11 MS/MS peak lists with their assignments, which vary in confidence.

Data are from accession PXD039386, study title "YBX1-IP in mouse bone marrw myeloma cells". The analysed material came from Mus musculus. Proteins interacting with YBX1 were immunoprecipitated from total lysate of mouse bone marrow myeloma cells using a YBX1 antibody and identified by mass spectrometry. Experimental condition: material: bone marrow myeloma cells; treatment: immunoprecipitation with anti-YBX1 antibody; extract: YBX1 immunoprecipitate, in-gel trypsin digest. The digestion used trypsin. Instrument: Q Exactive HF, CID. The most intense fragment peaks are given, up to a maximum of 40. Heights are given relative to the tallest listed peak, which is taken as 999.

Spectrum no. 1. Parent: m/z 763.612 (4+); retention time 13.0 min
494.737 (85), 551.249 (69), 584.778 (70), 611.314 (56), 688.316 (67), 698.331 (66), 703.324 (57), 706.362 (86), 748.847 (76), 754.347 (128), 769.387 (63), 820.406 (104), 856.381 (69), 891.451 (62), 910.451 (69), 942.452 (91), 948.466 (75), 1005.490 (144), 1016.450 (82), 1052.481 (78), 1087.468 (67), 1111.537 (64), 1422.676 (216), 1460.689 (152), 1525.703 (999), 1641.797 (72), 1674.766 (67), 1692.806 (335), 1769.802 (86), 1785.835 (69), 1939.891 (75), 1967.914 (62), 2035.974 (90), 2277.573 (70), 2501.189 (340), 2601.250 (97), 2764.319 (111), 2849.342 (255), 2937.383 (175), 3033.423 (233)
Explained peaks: 706.362 -> y5; 820.406 -> y6; 948.466 -> y7; 1005.490 -> y8; 584.778 -> y9++; 1692.806 -> y14; 2035.974 -> y18; 2501.189 -> y23; 2937.383 -> y27; 551.249 -> b5; 688.316 -> b6; 1016.450 -> b10; 1087.468 -> b11; 942.452 -> b19++; 1052.481 -> b21++; 494.737 -> y8-NH3++; 1674.766 -> y14-H2O; 1460.689 -> y27-NH3++
Plausible peptides:
  NSSYVHGGVDASGKPQEAVYGQNDIHH[+57.0215]K, 0.15
  NSSYVHGGVDASGKPQEAVYGQNDIH[+57.0215]HK, 0.15
  another sequence or form, 0.70

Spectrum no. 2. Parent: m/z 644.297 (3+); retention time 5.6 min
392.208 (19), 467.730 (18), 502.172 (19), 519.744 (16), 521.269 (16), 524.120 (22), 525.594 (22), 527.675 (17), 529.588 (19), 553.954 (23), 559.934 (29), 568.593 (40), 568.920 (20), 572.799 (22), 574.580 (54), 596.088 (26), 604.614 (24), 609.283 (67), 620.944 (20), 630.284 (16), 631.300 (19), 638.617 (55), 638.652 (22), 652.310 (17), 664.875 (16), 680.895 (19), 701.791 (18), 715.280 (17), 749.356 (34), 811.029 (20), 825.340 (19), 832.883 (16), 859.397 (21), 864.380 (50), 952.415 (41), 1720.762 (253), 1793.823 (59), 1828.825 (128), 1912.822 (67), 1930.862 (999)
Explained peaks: 392.208 -> y4; 952.415 -> y9; 832.883 -> y15++; 1793.823 -> y16; 652.310 -> b5; 749.356 -> b6; 864.380 -> b15++; 638.617 -> parent-NH3+++; 1930.862 -> parent
Plausible peptides:
  HEAEK[+57.0215]PETSENTETSGK, 0.20
  HEAE[+57.0215]KPETSENTETSGK, 0.10
  another sequence or form, 0.70

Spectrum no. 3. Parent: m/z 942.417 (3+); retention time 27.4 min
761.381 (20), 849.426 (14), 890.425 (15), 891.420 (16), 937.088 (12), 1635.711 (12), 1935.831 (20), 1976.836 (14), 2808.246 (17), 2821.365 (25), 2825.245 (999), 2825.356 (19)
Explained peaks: 761.381 -> y7; 890.425 -> y8; 1976.836 -> y17; 849.426 -> b8; 1635.711 -> b15; 1935.831 -> b17; 2825.245 -> parent
Plausible peptides:
  PSAQPRPDPDSWGEDNWEGLEAESR, 0.60
  another sequence or form, 0.40

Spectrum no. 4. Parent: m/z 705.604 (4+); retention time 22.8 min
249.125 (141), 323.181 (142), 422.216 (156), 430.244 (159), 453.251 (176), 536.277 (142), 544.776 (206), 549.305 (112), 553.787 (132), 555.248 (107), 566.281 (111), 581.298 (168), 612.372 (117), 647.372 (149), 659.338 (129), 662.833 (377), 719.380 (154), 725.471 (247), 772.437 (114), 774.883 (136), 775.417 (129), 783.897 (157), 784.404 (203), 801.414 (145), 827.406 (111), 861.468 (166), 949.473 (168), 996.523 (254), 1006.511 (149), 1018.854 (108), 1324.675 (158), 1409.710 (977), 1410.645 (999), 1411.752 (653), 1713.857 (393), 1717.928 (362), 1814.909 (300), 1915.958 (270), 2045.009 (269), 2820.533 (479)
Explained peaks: 430.244 -> y4; 772.437 -> y8; 996.523 -> y10; 1324.675 -> y14; 662.833 -> y14++; 719.380 -> y15++; 783.897 -> y16++; 1713.857 -> y17; 1814.909 -> y18; 1915.958 -> y19; 2045.009 -> y20; 323.181 -> b2; 647.372 -> b6; 775.417 -> b7; 553.787 -> b10++; 774.883 -> y16-H2O++; 949.473 -> y19-H2O++; 544.776 -> b10-H2O++; 453.251 -> internal PGAVQ; 784.404 -> y16++ iso1
Plausible peptides:
  H[+57.0215]KPGAVQETTFELGGDVHSGTALPASR, 0.20
  HK[+57.0215]PGAVQETTFELGGDVHSGTALPASR, 0.10
  [+57.0215]-HKPGAVQETTFELGGDVHSGTALPASR, 0.10
  another sequence or form, 0.60

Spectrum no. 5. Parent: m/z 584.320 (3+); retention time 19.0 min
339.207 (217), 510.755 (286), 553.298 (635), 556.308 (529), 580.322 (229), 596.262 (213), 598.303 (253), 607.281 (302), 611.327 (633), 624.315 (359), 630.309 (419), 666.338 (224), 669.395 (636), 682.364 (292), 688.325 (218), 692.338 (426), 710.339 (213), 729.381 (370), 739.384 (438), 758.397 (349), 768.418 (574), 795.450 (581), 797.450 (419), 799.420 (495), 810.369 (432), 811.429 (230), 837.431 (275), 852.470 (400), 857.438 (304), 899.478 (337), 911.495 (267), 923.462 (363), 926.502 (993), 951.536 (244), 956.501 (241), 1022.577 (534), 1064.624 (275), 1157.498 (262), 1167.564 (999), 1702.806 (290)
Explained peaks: 611.327 -> y5; 739.384 -> y6; 852.470 -> y7; 951.536 -> y8; 1022.577 -> y9; 768.418 -> y14++; 630.309 -> b6; 729.381 -> b7; 899.478 -> b9; 758.397 -> b14-H2O++
Plausible peptides:
  SKVDEAVAVLQAH[+57.0215]QAK, 0.35
  another sequence or form, 0.65

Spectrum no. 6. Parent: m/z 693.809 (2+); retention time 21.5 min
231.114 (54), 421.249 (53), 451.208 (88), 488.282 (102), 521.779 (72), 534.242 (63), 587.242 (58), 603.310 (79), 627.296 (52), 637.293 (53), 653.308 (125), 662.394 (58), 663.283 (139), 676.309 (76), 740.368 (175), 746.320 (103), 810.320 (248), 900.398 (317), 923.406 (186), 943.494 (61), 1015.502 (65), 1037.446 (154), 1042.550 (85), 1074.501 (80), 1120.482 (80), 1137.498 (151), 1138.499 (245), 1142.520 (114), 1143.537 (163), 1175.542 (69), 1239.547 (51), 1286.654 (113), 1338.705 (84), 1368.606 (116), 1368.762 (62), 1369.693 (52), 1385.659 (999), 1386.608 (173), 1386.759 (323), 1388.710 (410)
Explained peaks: 534.242 -> y4; 663.283 -> y5; 810.320 -> y6; 923.406 -> y7; 1037.446 -> y8; 1138.499 -> y9; 1239.547 -> y10; 746.320 -> y6-CH4SO; 1074.501 -> y9-CH4SO; 1120.482 -> y9-H2O; 1175.542 -> y10-CH4SO; 231.114 -> b2-H2O; 1386.608 -> parent
Plausible peptides:
  FTTNLM[+15.9949]EEEEK, 0.99
Chemical formula: C58H91N13O24S

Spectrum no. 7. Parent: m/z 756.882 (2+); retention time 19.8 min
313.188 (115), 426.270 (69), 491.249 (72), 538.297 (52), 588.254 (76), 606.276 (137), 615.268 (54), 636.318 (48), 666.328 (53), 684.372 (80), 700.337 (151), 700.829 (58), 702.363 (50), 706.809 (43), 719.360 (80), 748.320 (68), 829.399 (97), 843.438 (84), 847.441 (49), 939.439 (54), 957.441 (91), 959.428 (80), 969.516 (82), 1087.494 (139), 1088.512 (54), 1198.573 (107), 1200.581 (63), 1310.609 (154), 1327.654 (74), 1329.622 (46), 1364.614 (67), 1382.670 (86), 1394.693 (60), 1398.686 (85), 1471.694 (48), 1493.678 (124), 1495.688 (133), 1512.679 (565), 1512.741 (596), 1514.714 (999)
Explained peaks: 491.249 -> y4; 606.276 -> y5; 719.360 -> y6; 1087.494 -> y9; 1200.581 -> y10; 700.337 -> y12++; 313.188 -> b3; 426.270 -> b4; 959.428 -> y8-NH3
Plausible peptides:
  IAQLE[-18.0106]EQLDNETK, 0.50
  IAQLEE[-18.0106]QLDNETK, 0.35
  another sequence or form, 0.15

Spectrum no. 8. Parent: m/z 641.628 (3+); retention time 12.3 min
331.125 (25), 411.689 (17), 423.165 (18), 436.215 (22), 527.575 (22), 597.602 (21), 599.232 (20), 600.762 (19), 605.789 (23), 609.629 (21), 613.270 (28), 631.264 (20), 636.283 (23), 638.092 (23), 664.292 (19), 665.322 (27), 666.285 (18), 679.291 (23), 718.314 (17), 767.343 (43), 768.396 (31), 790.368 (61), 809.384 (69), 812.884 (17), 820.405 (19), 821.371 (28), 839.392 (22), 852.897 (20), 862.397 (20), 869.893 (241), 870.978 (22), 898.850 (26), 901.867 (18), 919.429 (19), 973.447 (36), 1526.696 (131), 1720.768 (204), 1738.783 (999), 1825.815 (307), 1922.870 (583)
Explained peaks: 809.384 -> y6; 605.789 -> y9++; 1526.696 -> y13; 821.371 -> y14++; 1738.783 -> y15; 869.893 -> y15++; 1825.815 -> y16; 1720.768 -> y15-H2O; 1922.870 -> parent
Plausible peptides:
  PSPDGTTGHTYNQYTQR, 0.75
  another sequence or form, 0.25

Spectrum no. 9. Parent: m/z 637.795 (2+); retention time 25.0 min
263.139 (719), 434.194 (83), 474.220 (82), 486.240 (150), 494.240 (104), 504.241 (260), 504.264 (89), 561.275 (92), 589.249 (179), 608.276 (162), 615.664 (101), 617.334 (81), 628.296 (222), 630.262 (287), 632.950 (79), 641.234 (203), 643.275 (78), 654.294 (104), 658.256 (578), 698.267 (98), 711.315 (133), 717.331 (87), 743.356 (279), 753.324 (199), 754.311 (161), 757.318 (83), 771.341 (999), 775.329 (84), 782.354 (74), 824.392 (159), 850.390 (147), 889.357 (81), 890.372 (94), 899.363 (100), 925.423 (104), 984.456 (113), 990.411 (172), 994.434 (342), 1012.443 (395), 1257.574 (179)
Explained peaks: 263.139 -> y2; 504.241 -> y5; 617.334 -> y6; 658.256 -> b5; 771.341 -> b6; 925.423 -> b8; 1012.443 -> b9; 486.240 -> y5-H2O; 641.234 -> b5-NH3; 753.324 -> b6-H2O; 754.311 -> b6-NH3; 850.390 -> b7-H2O; 994.434 -> b9-H2O; 630.262 -> a5; 984.456 -> a9
Plausible peptides:
  YNDQHIPGSPF, 0.80
  another sequence or form, 0.20

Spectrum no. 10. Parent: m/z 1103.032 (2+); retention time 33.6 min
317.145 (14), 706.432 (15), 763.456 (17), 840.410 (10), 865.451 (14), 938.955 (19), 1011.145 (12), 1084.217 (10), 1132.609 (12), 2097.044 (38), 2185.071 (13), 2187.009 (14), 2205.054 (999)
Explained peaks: 865.451 -> y8; 938.955 -> y17++; 2205.054 -> parent
Plausible peptides:
  [+57.0215]-GDVAEGDLIEHFSQFGAVEK, 0.30
  another sequence or form, 0.70

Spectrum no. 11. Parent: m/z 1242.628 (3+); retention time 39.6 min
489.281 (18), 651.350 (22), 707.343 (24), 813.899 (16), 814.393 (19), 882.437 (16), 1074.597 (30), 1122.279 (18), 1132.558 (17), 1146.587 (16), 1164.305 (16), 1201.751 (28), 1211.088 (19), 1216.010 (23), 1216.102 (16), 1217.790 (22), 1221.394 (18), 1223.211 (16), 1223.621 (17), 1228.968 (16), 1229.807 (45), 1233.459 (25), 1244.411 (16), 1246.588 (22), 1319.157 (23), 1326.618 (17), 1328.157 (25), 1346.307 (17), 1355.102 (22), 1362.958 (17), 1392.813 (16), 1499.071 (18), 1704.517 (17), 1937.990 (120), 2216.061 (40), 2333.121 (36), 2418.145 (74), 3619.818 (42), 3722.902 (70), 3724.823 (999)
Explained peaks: 651.350 -> y6; 1074.597 -> y11; 707.343 -> b12++; 813.899 -> b14++; 2418.145 -> b22; 1326.618 -> b24++; 814.393 -> b14++ iso1
Plausible peptides:
  [+57.0215]-GSHIPESPLQFYVNYPNSGSVSAYGPGLVYGVANK, 0.25
  GSH[+57.0215]IPESPLQFYVNYPNSGSVSAYGPGLVYGVANK, 0.10
  another sequence or form, 0.65